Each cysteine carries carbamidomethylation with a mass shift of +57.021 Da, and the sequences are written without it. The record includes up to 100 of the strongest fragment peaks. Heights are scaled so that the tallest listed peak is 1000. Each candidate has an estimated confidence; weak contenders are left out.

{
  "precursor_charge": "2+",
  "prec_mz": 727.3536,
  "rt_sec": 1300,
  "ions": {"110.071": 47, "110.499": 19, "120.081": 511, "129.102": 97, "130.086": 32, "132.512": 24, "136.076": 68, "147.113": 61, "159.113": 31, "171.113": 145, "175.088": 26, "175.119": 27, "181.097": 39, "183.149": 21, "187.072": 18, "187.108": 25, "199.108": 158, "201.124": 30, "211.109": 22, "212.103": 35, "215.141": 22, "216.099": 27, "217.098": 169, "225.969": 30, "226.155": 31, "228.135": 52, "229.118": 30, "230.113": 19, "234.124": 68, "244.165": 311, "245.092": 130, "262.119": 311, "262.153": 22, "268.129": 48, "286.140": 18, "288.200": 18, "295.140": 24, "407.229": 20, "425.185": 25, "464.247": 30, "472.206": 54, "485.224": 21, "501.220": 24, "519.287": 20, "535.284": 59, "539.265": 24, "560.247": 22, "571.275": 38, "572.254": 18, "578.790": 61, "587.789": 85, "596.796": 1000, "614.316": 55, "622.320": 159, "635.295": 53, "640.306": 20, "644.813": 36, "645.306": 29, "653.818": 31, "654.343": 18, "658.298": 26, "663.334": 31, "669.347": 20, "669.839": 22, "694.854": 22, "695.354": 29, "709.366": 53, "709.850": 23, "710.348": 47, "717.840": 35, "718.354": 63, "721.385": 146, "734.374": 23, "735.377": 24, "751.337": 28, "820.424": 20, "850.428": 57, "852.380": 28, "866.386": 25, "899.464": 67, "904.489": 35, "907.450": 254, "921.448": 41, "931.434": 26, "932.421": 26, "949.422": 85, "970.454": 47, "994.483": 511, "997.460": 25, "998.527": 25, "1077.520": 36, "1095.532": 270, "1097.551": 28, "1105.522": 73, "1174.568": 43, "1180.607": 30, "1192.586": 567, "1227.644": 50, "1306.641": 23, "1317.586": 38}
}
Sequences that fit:
- FNPTSGEVSAGYPK: 99%
Mods: none
Formula: C65H96N16O22
Error: +2.8 ppm
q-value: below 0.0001
Order not fixed by the main ion series: none
Identified fragments: imm(F) 120.081, y1-H2O 129.102, y1-NH3 130.086, imm(Y) 136.076, y1 147.113, int VS-CO 159.113, int PT-CO 171.113, int PT-H2O 181.097, int GE 187.072, int VS 187.108, int PT 199.108, int EV-CO 201.124, int EV-H2O 211.109, int NP 212.103, int SAG 216.099, y2-H2O 226.155, int EV 229.118, a2 234.124, y2 244.165, b2-NH3 245.092, b2 262.119, int PTS-H2O 268.129, int PTS 286.140, y3 407.229, y4 464.247, int PTSGE 472.206, y5 535.284, y11-H2O 2+ 539.265, int PTSGEV 571.275, y12-H2O 2+ 587.789, y12 2+ 596.796, y6 622.320, y13-H2O 2+ 644.813, y13-NH3 2+ 645.306, y13 2+ 653.818, y7 721.385, y8 850.428, y9 907.450, y10 994.483, y11-H2O 1077.520, y11 1095.532, y12-H2O 1174.568, y12 1192.586

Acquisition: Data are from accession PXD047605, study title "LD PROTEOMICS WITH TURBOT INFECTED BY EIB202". The material is from Scophthalmus maximus. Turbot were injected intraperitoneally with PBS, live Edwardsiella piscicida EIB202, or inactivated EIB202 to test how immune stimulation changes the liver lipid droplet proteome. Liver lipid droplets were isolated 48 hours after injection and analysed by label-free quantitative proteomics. Sample details: material: liver lipid droplets; time: 48 hours post-injection; treatment: PBS injection (control). Digestion of the proteins employed trypsin. Data were collected with HCD fragmentation on Q Exactive HF.